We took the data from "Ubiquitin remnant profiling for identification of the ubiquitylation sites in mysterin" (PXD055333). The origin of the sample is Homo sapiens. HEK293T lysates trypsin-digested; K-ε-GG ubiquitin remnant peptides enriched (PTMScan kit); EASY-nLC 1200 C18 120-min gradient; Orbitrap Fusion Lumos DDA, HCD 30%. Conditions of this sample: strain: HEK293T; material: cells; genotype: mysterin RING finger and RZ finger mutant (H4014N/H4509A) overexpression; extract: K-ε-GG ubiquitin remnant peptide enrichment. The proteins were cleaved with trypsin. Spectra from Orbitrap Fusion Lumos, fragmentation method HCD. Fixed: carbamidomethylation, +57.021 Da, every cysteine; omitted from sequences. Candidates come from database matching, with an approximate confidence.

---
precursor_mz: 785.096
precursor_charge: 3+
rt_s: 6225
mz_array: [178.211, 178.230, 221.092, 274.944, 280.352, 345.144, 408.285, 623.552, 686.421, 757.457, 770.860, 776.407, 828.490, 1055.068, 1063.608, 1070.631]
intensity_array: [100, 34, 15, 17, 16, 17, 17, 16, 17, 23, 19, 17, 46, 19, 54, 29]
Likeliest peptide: VQQQEDEITVLK(+114.04)AALADVLR
How sure: 0.60
Measured neutral mass: 2352.266 Da
Fragment assignments: y6+ = 686.421, y7+ = 757.457, y8+ = 828.490, y9+ = 1070.631, y18-NH3++ = 1055.068